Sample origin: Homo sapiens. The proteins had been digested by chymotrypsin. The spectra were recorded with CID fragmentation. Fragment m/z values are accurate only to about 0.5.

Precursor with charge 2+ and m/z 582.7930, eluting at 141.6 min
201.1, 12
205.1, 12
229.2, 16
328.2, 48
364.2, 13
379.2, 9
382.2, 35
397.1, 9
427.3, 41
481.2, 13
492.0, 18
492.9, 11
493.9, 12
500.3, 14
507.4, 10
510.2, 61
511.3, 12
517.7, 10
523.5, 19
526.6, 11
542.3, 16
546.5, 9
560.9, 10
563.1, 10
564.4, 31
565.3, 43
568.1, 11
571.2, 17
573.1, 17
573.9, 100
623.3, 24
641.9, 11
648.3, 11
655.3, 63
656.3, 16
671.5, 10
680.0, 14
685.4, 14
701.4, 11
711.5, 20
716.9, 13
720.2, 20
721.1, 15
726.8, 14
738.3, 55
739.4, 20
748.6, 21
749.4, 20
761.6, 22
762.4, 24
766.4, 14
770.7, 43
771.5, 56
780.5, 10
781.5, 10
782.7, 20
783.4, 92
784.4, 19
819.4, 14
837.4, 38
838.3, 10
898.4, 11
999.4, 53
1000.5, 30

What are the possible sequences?
DLVVDLQDTF
Confidence: confident

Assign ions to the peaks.
201.1 = a_2; 229.2 = b_2; 328.2 = b_3; 364.2 = y_3-18; 382.2 = y_3; 427.3 = b_4; 510.2 = y_4; 511.3 = y_4 13C; 542.3 = b_5; 573.9 = p-18^2; 623.3 = y_5; 655.3 = b_6; 656.3 = b_6 13C; 738.3 = y_6; 739.4 = y_6 13C; 766.4 = b_7-17; 783.4 = b_7; 784.4 = b_7 13C; 819.4 = y_7-18; 837.4 = y_7; 838.3 = y_7 13C; 898.4 = b_8; 999.4 = b_9; 1000.5 = b_9 13C

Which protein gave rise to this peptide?
Plasma serine protease inhibitor (SERPINA5, P05154), residues 136 to 145.

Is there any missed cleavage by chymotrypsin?
2, namely after L2 and L6.

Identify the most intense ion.
The ion at m/z 573.9 is p-18^2, corresponding to the whole peptide after loss of water.